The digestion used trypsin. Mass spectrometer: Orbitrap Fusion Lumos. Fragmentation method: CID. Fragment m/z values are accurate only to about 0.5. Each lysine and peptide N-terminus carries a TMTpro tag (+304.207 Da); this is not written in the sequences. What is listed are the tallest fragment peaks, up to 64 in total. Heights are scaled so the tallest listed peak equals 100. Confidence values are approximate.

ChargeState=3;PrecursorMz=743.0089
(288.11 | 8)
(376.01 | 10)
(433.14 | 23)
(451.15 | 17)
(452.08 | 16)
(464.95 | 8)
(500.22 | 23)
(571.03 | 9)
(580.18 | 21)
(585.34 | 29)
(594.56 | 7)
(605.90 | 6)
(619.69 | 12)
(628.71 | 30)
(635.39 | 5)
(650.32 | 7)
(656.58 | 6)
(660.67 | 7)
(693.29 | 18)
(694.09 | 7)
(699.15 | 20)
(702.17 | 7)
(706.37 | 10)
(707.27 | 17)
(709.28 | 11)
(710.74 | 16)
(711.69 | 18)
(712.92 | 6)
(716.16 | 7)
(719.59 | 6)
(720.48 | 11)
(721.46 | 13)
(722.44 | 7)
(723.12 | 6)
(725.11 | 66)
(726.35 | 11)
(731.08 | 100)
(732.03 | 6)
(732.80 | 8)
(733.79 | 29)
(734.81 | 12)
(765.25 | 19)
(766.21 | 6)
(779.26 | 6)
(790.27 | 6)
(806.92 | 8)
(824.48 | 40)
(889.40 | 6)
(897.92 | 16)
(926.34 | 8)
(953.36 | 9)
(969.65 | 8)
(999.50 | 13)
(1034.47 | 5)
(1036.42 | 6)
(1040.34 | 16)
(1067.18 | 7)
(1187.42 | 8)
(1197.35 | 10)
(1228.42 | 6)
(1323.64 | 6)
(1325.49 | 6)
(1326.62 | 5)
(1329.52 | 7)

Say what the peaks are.
y3 +SNR = 376.01, y4 +G = 433.14, y5 +F = 580.18, y6 +E = 709.28, y8 +ED = 953.36, y9 +S = 1040.34, y10++ +T = 571.03, y11 +S = 1228.42, b4 = 765.25, b6 +YA = 999.50, b6++ = 500.22, b8 +ST = 1187.42, b10++ +SE = 702.17, b13++ +DEF = 897.92, b14++ +G = 926.34, b8-H2O++ = 585.34, b9-H2O++ = 628.71, b10-H2O++ = 693.29, b12++ or y7 = 824.48, b4 13C = 766.21

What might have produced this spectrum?
FPTDYASTSEDEFGSNR [almost certain, 99%]